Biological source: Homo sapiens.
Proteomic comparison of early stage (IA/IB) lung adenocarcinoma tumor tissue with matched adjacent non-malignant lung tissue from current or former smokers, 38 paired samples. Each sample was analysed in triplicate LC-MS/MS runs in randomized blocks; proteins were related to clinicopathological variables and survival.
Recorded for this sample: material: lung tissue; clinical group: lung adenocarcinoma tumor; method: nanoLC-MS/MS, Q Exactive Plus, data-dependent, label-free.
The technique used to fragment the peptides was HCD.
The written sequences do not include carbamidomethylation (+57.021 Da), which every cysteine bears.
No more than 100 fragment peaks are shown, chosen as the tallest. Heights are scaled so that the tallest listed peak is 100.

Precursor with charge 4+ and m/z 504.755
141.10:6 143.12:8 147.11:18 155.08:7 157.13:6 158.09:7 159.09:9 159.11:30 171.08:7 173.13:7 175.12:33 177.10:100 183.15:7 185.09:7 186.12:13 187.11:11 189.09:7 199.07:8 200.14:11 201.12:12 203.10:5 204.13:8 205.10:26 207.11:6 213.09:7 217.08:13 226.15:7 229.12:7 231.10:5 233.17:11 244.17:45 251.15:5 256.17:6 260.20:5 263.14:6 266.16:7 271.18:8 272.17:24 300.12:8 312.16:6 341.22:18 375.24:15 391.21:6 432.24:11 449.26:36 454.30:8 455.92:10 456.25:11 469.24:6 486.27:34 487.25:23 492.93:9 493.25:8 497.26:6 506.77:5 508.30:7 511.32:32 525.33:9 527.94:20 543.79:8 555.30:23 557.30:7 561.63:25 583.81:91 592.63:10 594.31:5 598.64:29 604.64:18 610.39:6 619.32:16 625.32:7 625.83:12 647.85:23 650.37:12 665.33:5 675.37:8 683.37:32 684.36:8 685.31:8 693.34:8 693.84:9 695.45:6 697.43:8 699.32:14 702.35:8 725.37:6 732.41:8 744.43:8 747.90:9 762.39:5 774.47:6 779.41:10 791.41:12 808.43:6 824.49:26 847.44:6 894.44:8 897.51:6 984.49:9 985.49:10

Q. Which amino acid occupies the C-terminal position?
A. Arginine, written R.

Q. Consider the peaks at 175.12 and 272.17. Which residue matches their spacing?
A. The gap amounts to 97.05; the matching residue is proline (P) at residue mass 97.05.

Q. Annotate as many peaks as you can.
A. {"y(1)": 175.12, "y(2)": 272.17, "y(4)": 525.33, "y(8)": 897.51, "y(8)^2": 449.26, "y(9)^2": 506.77, "y(10)^2": 555.30, "y(11)^2": 583.81, "y(12)^2": 647.85, "y(12)^3": 432.24, "y(13)^3": 455.92, "y(14)^2": 747.90, "y(15)^2": 791.41, "y(15)^3": 527.94, "y(16)^3": 561.63, "y(17)^3": 604.64, "b(2)": 205.10, "y(1)-17": 158.09, "y(4)-17": 508.30, "a(2)": 177.10, "y(13)^3 iso1": 456.25}

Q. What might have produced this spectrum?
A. GFETSEAKGPDGMALPRPR
Confidence: high

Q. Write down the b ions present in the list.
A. b2.

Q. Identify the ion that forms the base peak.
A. What appears at m/z 177.10 is a(2), namely the first 2 residues (GF), charge 1+, minus CO.